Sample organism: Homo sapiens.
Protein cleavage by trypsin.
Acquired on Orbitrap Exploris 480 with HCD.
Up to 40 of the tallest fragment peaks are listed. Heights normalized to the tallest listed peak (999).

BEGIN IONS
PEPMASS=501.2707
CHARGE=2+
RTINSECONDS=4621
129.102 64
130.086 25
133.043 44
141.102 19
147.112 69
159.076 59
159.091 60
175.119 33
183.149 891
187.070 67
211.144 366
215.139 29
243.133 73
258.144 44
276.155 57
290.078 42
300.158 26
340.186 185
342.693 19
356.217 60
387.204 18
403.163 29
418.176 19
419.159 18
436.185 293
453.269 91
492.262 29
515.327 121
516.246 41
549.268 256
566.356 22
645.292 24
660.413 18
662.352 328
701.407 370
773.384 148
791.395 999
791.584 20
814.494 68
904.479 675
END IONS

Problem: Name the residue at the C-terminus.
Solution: Lysine, symbol K.

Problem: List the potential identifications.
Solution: PLELLC(cam)EK
Confidence: strong
Could also be: PLELIC(cam)EK - very weak
These differ only by I and L, which have the same mass.

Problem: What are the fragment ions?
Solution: y1-H2O at 129.102, y1-NH3 at 130.086, immonium C(cam) at 133.043, y1 at 147.112, a2 at 183.149, b2 at 211.144, int. LE-CO at 215.139, int. LE at 243.133, y2-H2O at 258.144, y2 at 276.155, int. C(cam)E at 290.078, b3 at 340.186, int. LEL at 356.217, int. LLC(cam) at 387.204, int. LC(cam)E at 403.163, y3-H2O at 418.176, y3-NH3 at 419.159, y3 at 436.185, b4 at 453.269, precursor-H2O++ at 492.262, int. ELLC(cam) at 516.246, y4 at 549.268, b5 at 566.356, y5 at 662.352, y6-H2O at 773.384, y6 at 791.395, y7 at 904.479

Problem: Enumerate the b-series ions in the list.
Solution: b2, b3, b4 and b5.

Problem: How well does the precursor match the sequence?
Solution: Compared with the calculated m/z (501.2704), the error amounts to +0.5 ppm.

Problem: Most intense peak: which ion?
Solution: At m/z 791.395 the ion is y6, which denotes the last 6 residues (ELLCEK), charge 1+.

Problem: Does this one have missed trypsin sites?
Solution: None present.